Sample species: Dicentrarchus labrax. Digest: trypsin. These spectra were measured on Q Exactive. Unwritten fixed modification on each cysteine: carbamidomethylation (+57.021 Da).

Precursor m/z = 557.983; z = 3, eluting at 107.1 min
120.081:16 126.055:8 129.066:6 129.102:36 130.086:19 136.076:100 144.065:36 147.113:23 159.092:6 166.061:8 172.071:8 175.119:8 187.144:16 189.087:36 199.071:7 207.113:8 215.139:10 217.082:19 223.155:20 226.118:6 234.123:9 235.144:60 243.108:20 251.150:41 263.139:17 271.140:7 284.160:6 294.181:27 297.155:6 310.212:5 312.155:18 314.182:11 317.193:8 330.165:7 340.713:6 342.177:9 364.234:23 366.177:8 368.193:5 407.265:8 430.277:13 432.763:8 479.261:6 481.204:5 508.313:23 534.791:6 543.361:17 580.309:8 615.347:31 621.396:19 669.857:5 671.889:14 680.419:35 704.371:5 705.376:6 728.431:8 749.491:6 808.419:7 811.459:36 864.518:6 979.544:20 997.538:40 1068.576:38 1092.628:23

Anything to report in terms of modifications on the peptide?
No.

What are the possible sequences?
DTILHIDDKLTLFK (99%)

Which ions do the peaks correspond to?
m/z 120.081: imm F
m/z 129.102: y1-18
m/z 130.086: y1-17
m/z 147.113: y1
m/z 189.087: a2
m/z 199.071: b2-18
m/z 217.082: b2
m/z 294.181: y2
m/z 312.155: b3-18
m/z 330.165: b3
m/z 364.234: int ILH
m/z 366.177: int HID
m/z 407.265: y3
m/z 432.763: y7^2
m/z 479.261: int LHID
m/z 481.204: int HIDD
m/z 508.313: y4
m/z 580.309: b5
m/z 615.347: y10^2
m/z 621.396: y5
m/z 671.889: y11^2
m/z 728.431: y12^2
m/z 749.491: y6
m/z 808.419: b7
m/z 864.518: y7
m/z 979.544: y8
m/z 1092.628: y9
Looks chimeric with: VYAGNVAWMHLLAAR [z=3] - y1 175.119, b2 263.139, y3 317.193, y4 430.277, y5 543.361, y6 680.419, y7 811.459, y8 997.538, y9 1068.576